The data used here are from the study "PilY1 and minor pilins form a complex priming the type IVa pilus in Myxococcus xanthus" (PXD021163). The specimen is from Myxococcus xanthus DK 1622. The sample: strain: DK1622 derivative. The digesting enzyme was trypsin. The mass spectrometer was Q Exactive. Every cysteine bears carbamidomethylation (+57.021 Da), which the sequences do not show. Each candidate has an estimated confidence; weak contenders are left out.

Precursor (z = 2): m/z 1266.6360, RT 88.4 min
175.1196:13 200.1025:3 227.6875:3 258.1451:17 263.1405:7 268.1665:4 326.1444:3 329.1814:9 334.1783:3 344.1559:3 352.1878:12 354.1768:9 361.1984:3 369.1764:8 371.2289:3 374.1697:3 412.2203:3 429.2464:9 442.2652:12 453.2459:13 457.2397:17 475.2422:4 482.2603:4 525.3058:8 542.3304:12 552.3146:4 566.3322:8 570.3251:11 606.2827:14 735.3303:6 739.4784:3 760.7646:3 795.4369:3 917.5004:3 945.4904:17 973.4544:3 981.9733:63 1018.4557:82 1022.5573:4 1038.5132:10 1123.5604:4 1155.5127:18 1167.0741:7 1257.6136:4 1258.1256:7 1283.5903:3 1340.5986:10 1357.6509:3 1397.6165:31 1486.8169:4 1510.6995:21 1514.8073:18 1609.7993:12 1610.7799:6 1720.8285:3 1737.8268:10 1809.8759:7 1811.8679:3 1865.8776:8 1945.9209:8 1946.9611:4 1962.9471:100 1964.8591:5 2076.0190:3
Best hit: AQSGLLPGAQVLGGGAHPWEMNWR
Est. probability: 99%
PTMs: none; Cleavages seen: 17 of 23; Protein: Peptidase, M20 (Glutamate carboxypeptidase) family (MXAN_6011, Q1CZM7); Organism: Myxococcus xanthus
Fragment assignments: {"175.1196": "y1", "361.1984": "y2", "475.2422": "y3", "606.2827": "y4", "735.3303": "y5", "1018.4557": "y7", "1155.5127": "y8", "1340.5986": "y11", "1397.6165": "y12", "1510.6995": "y13", "1737.8268": "y15", "1865.8776": "y17", "1962.9471": "y18", "981.9733": "y18^2", "2076.0190": "y19", "1038.5132": "y19^2", "1123.5604": "y21^2", "1167.0741": "y22^2", "200.1025": "b2", "344.1559": "b4", "457.2397": "b5", "570.3251": "b6", "795.4369": "b9", "1022.5573": "b11", "1514.8073": "b17", "1945.9209": "y18-17", "973.4544": "y18-17^2", "326.1444": "b4-18", "552.3146": "b6-18", "429.2464": "a5", "542.3304": "a6", "1486.8169": "a17", "1257.6136": "p-18^2", "1258.1256": "p-17^2", "258.1451": "int(SGL)", "268.1665": "int(LPG)", "354.1768": "int(PGAQ)", "371.2289": "int(SGLL)", "453.2459": "int(PGAQV)", "566.3322": "int(PGAQVL)"}